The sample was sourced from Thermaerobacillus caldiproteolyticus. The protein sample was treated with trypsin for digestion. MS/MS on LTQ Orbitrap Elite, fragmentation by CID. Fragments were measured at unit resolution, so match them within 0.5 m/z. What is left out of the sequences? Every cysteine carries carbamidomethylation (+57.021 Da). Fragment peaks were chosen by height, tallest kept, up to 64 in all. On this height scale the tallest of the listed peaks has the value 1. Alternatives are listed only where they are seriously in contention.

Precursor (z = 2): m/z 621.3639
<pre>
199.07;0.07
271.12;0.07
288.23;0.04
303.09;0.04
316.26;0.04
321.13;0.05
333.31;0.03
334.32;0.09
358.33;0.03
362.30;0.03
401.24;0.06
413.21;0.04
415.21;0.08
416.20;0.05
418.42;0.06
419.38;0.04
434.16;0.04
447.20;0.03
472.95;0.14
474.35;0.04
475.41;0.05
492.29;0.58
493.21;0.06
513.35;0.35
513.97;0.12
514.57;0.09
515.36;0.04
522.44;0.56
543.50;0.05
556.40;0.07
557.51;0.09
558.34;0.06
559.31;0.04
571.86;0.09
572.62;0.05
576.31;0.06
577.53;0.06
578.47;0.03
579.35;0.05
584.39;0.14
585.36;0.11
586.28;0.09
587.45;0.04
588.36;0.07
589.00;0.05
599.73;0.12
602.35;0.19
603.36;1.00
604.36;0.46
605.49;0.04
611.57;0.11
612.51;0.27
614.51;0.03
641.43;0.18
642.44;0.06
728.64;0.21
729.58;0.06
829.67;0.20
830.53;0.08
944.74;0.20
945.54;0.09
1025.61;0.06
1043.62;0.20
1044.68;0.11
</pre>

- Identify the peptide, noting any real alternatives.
  VVVDTSGPALKR
Reliability: 99%

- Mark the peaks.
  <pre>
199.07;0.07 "?"
271.12;0.07 "?"
288.23;0.04 "?"
303.09;0.04 "?"
316.26;0.04 "?"
321.13;0.05 "?"
333.31;0.03 "?"
334.32;0.09 "?"
358.33;0.03 "?"
362.30;0.03 "?"
401.24;0.06 "?"
413.21;0.04 "b4"
415.21;0.08 "?"
416.20;0.05 "?"
418.42;0.06 "?"
419.38;0.04 "?"
434.16;0.04 "?"
447.20;0.03 "?"
472.95;0.14 "y9^2"
474.35;0.04 "?"
475.41;0.05 "?"
492.29;0.58 "?"
493.21;0.06 "?"
513.35;0.35 "y10-H2O^2"
513.97;0.12 "?"
514.57;0.09 "?"
515.36;0.04 "?"
522.44;0.56 "y10^2"
543.50;0.05 "?"
556.40;0.07 "?"
557.51;0.09 "?"
558.34;0.06 "?"
559.31;0.04 "?"
571.86;0.09 "y11^2"
572.62;0.05 "?"
576.31;0.06 "?"
577.53;0.06 "?"
578.47;0.03 "?"
579.35;0.05 "?"
584.39;0.14 "y5"
585.36;0.11 "?"
586.28;0.09 "?"
587.45;0.04 "?"
588.36;0.07 "?"
589.00;0.05 "?"
599.73;0.12 "?"
602.35;0.19 "?"
603.36;1.00 "?"
604.36;0.46 "?"
605.49;0.04 "?"
611.57;0.11 "?"
612.51;0.27 "precursor-H2O^2"
614.51;0.03 "?"
641.43;0.18 "y6"
642.44;0.06 "y6 M+1"
728.64;0.21 "y7"
729.58;0.06 "y7 M+1"
829.67;0.20 "y8"
830.53;0.08 "y8 M+1"
944.74;0.20 "y9"
945.54;0.09 "y9 M+1"
1025.61;0.06 "y10-H2O"
1043.62;0.20 "y10"
1044.68;0.11 "y10 M+1"
</pre>

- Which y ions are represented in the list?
  y5, y6, y7, y8, y9, y10 and y11.

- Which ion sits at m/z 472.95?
  The ion observed at m/z 472.95 is y9^2. It represents the last 9 residues (DTSGPALKR), charge 2+.